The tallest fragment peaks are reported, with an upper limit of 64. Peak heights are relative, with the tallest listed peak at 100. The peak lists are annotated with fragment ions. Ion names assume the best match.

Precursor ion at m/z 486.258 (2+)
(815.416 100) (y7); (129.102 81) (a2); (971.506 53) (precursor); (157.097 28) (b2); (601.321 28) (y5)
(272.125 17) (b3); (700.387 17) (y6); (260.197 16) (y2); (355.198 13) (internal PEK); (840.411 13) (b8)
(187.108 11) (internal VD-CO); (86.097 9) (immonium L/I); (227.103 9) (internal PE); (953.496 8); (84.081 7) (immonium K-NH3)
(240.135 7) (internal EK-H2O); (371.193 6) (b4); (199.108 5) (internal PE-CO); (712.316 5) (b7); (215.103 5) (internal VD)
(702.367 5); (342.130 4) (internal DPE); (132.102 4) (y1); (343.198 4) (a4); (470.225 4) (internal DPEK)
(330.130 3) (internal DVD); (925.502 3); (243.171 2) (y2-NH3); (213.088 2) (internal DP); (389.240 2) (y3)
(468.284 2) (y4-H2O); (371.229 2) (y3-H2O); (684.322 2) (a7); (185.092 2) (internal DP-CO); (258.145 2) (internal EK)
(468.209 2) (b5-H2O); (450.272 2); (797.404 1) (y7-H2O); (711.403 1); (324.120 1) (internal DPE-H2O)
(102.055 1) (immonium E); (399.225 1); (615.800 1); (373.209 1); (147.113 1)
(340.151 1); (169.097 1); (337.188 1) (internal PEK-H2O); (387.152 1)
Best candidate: GVDVDPEKL
Chance of being right: 99%
Modified residues: none | Elemental formula: C42H70N10O16 | Calculated mass: 970.4971 Da | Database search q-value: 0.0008 | From protein: Cytoskeleton-associated protein 2 (CKAP2, Q8WWK9) | Taxon: Homo sapiens | Stretches of unproven order: G1-V2, D5-P6

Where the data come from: Sample organism: Homo sapiens. Enzyme field: none; sample not digested. Source instrument: Orbitrap Fusion.